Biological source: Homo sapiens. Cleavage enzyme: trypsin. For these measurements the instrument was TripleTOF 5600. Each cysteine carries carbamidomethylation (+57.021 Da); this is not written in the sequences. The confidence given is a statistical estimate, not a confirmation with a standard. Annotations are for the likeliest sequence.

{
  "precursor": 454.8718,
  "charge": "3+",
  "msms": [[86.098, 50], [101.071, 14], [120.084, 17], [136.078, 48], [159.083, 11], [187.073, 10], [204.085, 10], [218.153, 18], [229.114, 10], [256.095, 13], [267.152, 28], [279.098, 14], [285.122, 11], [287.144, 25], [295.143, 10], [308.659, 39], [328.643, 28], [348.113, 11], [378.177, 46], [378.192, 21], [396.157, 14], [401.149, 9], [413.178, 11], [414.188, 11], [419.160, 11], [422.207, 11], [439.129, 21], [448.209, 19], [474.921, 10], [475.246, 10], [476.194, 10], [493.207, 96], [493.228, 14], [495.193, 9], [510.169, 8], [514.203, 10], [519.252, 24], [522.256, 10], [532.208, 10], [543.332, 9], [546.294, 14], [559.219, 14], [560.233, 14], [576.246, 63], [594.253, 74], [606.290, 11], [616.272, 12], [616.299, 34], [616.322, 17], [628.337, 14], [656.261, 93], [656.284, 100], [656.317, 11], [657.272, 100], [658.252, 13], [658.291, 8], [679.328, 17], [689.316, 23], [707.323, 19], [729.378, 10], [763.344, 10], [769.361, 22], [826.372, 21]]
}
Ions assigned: 218.153 (y2), 378.177 (y3), 493.207 (y4), 656.261 (y5), 328.643 (y5^2), 769.361 (y6), 826.372 (y7), 594.253 (b6), 707.323 (b7), 448.209 (y8-H2O^2), 576.246 (b6-H2O), 689.316 (b7-H2O), 279.098 (int. YD), 439.129 (int. YDC), 86.098 (imm(L/I)), 101.071 (imm(Q)), 136.078 (imm(Y))
Call: TGQYSGIYDCAK
Estimated confidence: 0.98
PTMs: only the fixed ones
Monoisotopic mass: 1361.5922 Da
Error: +1.0 ppm
Share of listed intensity explained: 45%
Backbone bonds with an ion: 6 of 11
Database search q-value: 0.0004
Protein: Mitochondrial adenyl nucleotide antiporter SLC25A24 (SLC25A24, Q6NUK1)
Position in protein: 321-332
Taxon: Homo sapiens
Neutral mass: 1361.594 Da
Order taken from the database: T1-S5, A11-K12